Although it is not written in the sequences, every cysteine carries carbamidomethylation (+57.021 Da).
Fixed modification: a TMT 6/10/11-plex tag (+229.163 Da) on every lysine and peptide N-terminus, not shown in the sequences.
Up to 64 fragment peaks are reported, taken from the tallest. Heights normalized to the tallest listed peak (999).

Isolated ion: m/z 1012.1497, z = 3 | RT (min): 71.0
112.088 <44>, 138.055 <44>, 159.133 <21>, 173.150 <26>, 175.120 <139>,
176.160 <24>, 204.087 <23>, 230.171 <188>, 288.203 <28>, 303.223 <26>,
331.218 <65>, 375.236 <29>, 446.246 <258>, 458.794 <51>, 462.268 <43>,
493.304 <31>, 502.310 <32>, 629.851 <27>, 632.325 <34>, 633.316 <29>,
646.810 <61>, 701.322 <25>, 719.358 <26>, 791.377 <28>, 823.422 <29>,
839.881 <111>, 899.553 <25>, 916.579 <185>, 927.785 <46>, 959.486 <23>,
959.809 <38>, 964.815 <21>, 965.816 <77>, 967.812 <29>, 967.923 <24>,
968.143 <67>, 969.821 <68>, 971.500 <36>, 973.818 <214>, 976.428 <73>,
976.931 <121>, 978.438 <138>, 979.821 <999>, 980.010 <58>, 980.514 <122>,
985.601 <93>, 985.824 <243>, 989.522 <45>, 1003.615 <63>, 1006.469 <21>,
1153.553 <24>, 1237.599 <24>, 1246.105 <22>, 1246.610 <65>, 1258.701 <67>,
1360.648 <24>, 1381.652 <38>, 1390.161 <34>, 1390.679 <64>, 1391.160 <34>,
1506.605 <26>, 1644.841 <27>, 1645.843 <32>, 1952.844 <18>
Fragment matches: y(1) at 175.12 | y(2) at 288.20 | y(3) at 375.24 | y(4) at 462.27 | y(6) at 916.58 | y(6)++ at 458.79 | b(1) at 331.22 | b(2) at 446.25 | b(3) at 632.33 | b(4) at 719.36 | b(7) at 978.44 | b(10)++ at 646.81 | b(14)++ at 839.88 | b(17)++ at 976.43 | y(6)-NH3 at 899.55 | y(7)-H3PO4 at 985.60 | y(7)-H3PO4++ at 493.30 | y(10)-H3PO4 at 1258.70 | y(10)-H3PO4++ at 629.85 | y(14)-H3PO4 at 1644.84 | y(17)-H3PO4++ at 980.01 | y(22)-H3PO4++ at 1246.11 | b(17)-NH3++ at 967.92 | a(1) at 303.22 | p-NH3+++ at 1006.47 | Imm-R-NH3 at 112.09 | intact tag at 230.17 | b(17)++ iso1 at 976.93 | y(17)-H3PO4++ iso1 at 980.51 | y(14)-H3PO4 iso1 at 1645.84
Candidates, best first: {"TDWSSGDASRPSSDSADS[Phospho]PKSSLR": 0.95}
Formula: C116[13C]8H199N34[15N]2O50P
Intensity explained: 46%
Bond coverage: 13 of 23
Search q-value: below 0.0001
Protein: Rho guanine nucleotide exchange factor 12 (Arhgef12, Q8R4H2)
Position in protein: 292-315
Protein's organism: Mus musculus
Precursor neutral mass: 3033.427 Da
Stretches of unproven order: S5-D7, A8-R10, P11-D14, S15-D17, P19-K20

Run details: The sample was prepared from Mus musculus. Proteins were proteolysed with trypsin. The fragments were produced by HCD.